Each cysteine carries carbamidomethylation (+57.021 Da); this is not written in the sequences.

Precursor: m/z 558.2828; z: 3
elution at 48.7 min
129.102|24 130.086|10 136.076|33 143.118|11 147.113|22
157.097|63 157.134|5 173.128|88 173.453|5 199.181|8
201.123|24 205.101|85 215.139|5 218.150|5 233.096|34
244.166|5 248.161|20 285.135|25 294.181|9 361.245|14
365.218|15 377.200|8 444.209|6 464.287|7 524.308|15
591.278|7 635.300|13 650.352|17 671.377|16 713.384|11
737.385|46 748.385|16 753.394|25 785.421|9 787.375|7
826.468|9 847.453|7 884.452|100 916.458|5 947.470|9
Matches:
* SIFHTSNTNFYLTK [0.99]
Error: +0.5 ppm
Share of listed intensity explained: 34%
Bond coverage: 8 of 13
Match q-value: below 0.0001
Observed mass: 1671.827 Da
Order not fixed by the main ion series: S1-I2, F3-N7
Marked peaks: 173.13 a2, 136.08 imm(Y), 129.10 y1-H2O, 201.12 b2, 147.11 y1, 248.16 y2, 671.38 y5, 524.31 y4, 361.25 y3, 130.09 y1-NH3, 785.42 y6, 787.38 b7
Likely also present: TMFSGEVAFK/2 at m/z 558.77, with 233.10 b2, 294.18 y2, 365.22 y3, 464.29 y4, 650.35 y6, 737.39 y7, 884.45 y8

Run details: The study covers Sulfurospirillum multivorans and Sulfurospirillum cavolei NBRC 109482. Experimental condition: material: cells; extract: crude extract, short SDS gel cleanup. Proteins were digested with trypsin. The mass spectrometer used was Orbitrap Fusion, with HCD as the fragmentation method.